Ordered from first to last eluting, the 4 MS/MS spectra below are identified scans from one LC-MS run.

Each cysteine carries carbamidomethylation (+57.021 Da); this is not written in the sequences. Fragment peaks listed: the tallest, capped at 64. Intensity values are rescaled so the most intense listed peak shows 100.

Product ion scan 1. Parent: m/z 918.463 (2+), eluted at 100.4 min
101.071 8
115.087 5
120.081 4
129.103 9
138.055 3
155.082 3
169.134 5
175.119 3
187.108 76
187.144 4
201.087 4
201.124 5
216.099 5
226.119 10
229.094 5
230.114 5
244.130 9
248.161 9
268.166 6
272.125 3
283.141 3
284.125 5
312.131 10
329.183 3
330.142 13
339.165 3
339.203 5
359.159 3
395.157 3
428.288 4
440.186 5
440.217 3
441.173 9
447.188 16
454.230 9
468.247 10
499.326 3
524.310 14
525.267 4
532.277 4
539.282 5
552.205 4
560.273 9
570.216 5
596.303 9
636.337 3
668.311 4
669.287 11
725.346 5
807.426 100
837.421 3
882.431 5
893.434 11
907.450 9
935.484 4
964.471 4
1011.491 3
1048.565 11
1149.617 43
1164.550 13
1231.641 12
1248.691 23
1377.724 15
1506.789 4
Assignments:
248.16,y2+ +TK
524.31,y4+ +YI
807.43,y7+ +PGE
935.48,y8+ +Q
468.25,y8++
1048.57,y9+ +L
1149.62,y10+ +T
1248.69,y11+ +V
1377.72,y12+ +E
229.09,b3+ +GGN
330.14,b4+ +T
129.10,y1-H2O+
312.13,b4-H2O+
440.19,b5-H2O+
441.17,b5-NH3+
570.22,b6-NH3+
669.29,b7-NH3+
882.43,b9-H2O+
155.08,internal-PG
201.12,internal-VT
216.10,internal-NT
226.12,internal-QP
230.11,internal-TQ
283.14,internal-QPG
284.13,internal-PGE
339.20,internal-LQP
359.16,internal-TQE
447.19,internal-PGEY
560.27,internal-PGEYI
101.07,immonium Q
Putative IDs:
1. GGNTQEVTLQPGEYITK picked at isotope +1 [0.90]
Protein: Pancreatic adenocarcinoma up-regulated factor (ZG16B, Q96DA0)
Location: 69-85
Species: Homo sapiens

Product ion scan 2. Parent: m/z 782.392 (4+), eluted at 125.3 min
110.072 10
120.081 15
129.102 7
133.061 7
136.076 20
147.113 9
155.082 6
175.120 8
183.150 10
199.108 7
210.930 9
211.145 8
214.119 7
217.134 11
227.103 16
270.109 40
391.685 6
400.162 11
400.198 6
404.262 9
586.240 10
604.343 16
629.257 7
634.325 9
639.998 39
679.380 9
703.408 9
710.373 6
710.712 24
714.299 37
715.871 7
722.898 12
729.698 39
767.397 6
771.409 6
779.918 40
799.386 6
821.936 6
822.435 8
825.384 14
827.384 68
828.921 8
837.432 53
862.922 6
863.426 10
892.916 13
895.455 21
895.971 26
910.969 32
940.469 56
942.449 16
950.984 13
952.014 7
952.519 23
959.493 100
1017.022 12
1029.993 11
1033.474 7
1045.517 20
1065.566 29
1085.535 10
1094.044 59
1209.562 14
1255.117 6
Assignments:
147.11,y1+ +K
404.26,y3+ +TR
604.34,y5+ +AE
703.41,y6+ +V
679.38,y12++
722.90,y13++ +S
779.92,y14++ +N
837.43,y15++ +D
910.97,y16++ +F
959.49,y17++ +P
640.00,y17+++
1045.52,y19++ +GD
1094.04,y20++ +P
729.70,y20+++
767.40,y21+++ +L
400.16,b3+ +FDH
586.24,b4+ +W
714.30,b5+ +Q
827.38,b6+ +I
940.47,b7+ +L
1209.56,b10+ +PGD
129.10,y1-H2O+
771.41,y14-NH3++
828.92,y15-NH3++
950.98,y17-NH3++
1085.54,y20-NH3++
799.39,a6+
155.08,internal-PG
183.15,internal-LP-CO
211.15,internal-LP
270.11,internal-PGD
629.26,internal-PGDPFD
110.07,immonium H
120.08,immonium F
Putative IDs:
1. FDHWQILPGDPFDNSSRPSQVVAETRK [0.99]
Protein: Elongation factor 2 (EEF2, P13639)
Location: 814-840
Species: Homo sapiens

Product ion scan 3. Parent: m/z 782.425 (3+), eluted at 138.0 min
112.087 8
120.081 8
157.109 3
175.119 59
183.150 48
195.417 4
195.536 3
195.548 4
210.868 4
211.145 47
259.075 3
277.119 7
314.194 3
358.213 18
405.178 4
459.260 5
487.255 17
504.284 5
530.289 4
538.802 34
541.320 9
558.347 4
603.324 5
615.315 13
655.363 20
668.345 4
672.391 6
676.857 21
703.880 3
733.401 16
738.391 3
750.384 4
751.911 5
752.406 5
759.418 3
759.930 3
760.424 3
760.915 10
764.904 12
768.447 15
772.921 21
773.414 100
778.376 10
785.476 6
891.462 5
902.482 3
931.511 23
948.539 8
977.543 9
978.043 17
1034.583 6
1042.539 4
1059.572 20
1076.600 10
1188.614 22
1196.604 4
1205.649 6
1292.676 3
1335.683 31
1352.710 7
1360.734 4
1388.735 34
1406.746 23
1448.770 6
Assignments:
175.12,y1+ +R
558.35,y4+ +NLR
672.39,y5+ +N
785.48,y6+ +I
948.54,y7+ +Y
1076.60,y8+ +Q
538.80,y8++
1205.65,y9+ +E
603.32,y9++
1352.71,y10+ +F
676.86,y10++
733.40,y11++ +L
157.11,y1-H2O+
314.19,y2-NH3+
541.32,y4-NH3+
655.36,y5-NH3+
768.45,y6-NH3+
931.51,y7-NH3+
1059.57,y8-NH3+
530.29,y8-NH3++
1188.61,y9-NH3+
1335.68,y10-NH3+
668.35,y10-NH3++
1448.77,y11-NH3+
772.92,y12-H2O++
773.41,y12-NH3++
183.15,internal-PL-CO
211.15,internal-PL
277.12,internal-FE
358.21,internal-PLF
405.18,internal-FEQ
487.26,internal-EPLF
615.32,internal-PLFEQ
778.38,internal-PLFEQY
112.09,immonium R-NH3
120.08,immonium F
Putative IDs:
1. (+43.01)-VRQNLEPLFEQYINNLRR [0.99]

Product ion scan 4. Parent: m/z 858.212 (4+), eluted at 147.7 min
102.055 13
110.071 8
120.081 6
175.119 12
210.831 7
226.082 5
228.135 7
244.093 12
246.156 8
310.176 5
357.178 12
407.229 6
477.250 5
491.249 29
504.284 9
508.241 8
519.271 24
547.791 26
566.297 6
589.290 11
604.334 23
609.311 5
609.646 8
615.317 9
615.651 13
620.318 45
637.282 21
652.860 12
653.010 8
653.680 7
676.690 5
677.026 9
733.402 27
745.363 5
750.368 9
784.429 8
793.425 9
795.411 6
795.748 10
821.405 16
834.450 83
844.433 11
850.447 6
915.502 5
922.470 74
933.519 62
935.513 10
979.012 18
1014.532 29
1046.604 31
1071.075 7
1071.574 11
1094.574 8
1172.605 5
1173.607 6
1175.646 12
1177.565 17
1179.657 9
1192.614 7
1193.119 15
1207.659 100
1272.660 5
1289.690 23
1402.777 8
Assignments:
175.12,y1+ +R
246.16,y2+ +A
620.32,y5+ +TCL
733.40,y6+ +L
834.45,y7+ +T
933.52,y8+ +V
1046.60,y9+ +L
1175.65,y10+ +E
1289.69,y11+ +N
1402.78,y12+ +L
519.27,b4+
745.36,b6+ +PE
844.43,b7+ +V
491.25,b8++ +H
1094.57,b9+ +L
547.79,b9++
1207.66,b10+ +L
604.33,b10++
652.86,b11++ +P
793.43,b14++ +PPS
922.47,b16++ +EE
615.32,b16+++
979.01,b17++ +L
653.01,b17+++
1014.53,b18++ +A
676.69,b18+++
1071.08,b19++ +L
1192.61,b21++ +NE
795.41,b21+++
915.50,y8-H2O+
1272.66,y11-NH3+
784.43,b14-H2O++
1179.66,a10+
226.08,internal-NE-H2O
228.14,internal-LN
244.09,internal-NE
357.18,internal-LNE
508.24,internal-PPPSE
637.28,internal-PPPSEE
102.06,immonium E
110.07,immonium H
120.08,immonium F
615.65,b16+++ 13C
677.03,b18+++ 13C
795.75,b21+++ 13C
1071.57,b19++ 13C
1193.12,b21++ 13C
Putative IDs:
1. NTFRPEVHLLPPPSEELALNELVTLTCLAR [0.99]

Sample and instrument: The sample was prepared from Homo sapiens. Sample details: material: stimulated saliva; extract: LysC and trypsin digest; method: nano-LC C18 reversed phase, Q Exactive HF, top12 DDA HCD. Ions fragmented via HCD.